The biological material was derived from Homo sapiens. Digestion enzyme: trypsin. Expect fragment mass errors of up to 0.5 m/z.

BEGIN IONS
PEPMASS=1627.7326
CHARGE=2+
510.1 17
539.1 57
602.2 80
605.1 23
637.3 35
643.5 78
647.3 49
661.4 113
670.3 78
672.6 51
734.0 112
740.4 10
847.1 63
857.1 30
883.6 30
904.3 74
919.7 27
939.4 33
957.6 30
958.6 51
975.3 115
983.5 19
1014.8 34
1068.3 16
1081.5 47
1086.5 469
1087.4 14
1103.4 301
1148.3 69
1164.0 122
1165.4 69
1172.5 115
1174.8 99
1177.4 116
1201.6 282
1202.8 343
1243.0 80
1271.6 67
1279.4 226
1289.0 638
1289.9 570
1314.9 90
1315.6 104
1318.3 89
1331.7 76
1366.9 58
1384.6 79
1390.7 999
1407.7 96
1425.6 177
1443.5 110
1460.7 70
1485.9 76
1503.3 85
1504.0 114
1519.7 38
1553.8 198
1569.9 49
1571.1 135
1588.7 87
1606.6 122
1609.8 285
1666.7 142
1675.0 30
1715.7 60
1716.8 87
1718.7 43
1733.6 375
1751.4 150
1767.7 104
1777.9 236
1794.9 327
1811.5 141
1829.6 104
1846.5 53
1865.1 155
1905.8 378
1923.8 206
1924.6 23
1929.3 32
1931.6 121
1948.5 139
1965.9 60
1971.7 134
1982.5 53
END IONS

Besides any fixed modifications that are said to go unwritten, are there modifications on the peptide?
No, none.

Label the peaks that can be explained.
{"605.1": "y5", "975.3": "y8", "1103.4": "y9", "1202.8": "y10", "1390.7": "y12", "1504.0": "y13", "1666.7": "y14", "1794.9": "y15", "1923.8": "y16", "1519.7": "y26(2+)", "661.4": "b6", "904.3": "b8", "1331.7": "b12", "1460.7": "b13", "1588.7": "b14", "1865.1": "b16", "1965.9": "b17", "957.6": "y8-18", "958.6": "y8-17", "1086.5": "y9-17", "1271.6": "y11-18", "1485.9": "y13-18", "1777.9": "y15-17", "643.5": "b6-18", "1201.6": "b11-17"}

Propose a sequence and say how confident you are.
ESSNNEQDNSLLEQYLTSVQQLEDADER - near certain

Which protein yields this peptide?
Centrosomal protein of 97 kDa (CEP97, Q8IW35), residues 761 to 788.

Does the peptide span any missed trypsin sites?
No missed sites.